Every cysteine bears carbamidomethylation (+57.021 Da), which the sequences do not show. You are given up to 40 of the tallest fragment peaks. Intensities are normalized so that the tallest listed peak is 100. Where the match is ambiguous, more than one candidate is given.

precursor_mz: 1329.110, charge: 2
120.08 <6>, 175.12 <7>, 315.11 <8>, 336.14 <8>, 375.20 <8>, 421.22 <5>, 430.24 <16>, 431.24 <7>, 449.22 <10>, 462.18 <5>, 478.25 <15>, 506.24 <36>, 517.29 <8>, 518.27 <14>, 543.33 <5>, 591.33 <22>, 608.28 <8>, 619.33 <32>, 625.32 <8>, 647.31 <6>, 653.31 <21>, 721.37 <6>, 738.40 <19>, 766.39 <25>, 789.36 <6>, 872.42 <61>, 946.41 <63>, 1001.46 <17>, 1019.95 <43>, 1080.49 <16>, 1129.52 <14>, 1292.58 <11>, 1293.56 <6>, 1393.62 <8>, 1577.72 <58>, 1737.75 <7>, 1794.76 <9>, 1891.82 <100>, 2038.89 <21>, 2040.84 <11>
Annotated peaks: 1891.82 [y16], 946.41 [y16^2], 872.42 [y7], 1577.72 [y13], 1019.95 [y17^2], 506.24 [b5], 619.33 [b6], 766.39 [b7], 591.33 [a6], 2038.89 [y17], 738.40 [a7], 1001.46 [y8], 1080.49 [b10], 478.25 [a5], 1129.52 [y9], 518.27 [y4], 1292.58 [y10], 449.22 [IFGM internal], 1794.76 [y15], 315.11 [PGC internal], 1393.62 [y11], 336.14 [FGM internal], 375.20 [b4], 175.12 [y1], 1737.75 [y14], 120.08 [immonium F], 647.31 [y5], 789.36 [y13^2]
Top candidate: GIFGMIFPGCPSTYQEPQESQQR
Confidence in the match: 0.99
Intensity explained: 86% | Precursor neutral mass: 2656.205 Da | Order not fixed by the main ion series: G1-G4, P11-S12, P17-Q18, S20-Q22

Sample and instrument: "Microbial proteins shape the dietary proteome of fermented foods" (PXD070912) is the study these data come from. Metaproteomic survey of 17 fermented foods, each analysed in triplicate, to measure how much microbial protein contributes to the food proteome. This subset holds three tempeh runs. Experimental condition: material: tempeh; extract: SDS lysate, S-Trap tryptic peptides. Proteins were proteolysed with trypsin. Tandem mass spectra were obtained on Orbitrap Exploris 480 by means of HCD fragmentation.